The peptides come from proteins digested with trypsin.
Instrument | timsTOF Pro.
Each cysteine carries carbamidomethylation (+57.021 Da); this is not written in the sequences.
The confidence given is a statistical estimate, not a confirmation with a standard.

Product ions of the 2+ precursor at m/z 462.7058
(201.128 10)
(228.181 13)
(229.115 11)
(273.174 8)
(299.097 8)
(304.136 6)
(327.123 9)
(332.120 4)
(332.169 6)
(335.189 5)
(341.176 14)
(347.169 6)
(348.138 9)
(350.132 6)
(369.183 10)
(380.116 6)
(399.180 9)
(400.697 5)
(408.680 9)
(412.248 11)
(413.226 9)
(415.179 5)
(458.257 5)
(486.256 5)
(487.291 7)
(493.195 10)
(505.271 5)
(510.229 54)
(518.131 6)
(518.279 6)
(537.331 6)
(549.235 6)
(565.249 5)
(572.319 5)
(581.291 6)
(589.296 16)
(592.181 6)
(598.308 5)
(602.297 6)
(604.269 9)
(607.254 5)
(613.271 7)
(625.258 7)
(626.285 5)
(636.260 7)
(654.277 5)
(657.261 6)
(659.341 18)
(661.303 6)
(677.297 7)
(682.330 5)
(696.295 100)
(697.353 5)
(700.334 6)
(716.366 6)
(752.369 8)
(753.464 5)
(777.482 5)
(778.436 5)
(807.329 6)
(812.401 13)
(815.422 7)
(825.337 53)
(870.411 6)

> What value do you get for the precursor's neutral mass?
Result 923.397 Da; calc: (m/z − 1.00728) × 2.

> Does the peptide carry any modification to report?
None to report.

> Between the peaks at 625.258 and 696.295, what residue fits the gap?
Subtraction gives 71.037, which matches the residue mass of alanine (A) (71.037).

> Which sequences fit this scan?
{"VEADYGDR": "99%"}

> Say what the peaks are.
| m/z | ion |
|---|---|
| 229.12 | b2 |
| 347.17 | y3 |
| 350.13 | int ADY |
| 415.18 | b4 |
| 493.20 | y4-17 |
| 510.23 | y4 |
| 607.25 | y5-18 |
| 625.26 | y5 |
| 696.30 | y6 |
| 807.33 | y7-18 |
| 825.34 | y7 |

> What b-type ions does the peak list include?
b2 and b4.

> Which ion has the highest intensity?
m/z 696.295 corresponds to y6, i.e. the last 6 residues (ADYGDR), charge 1+.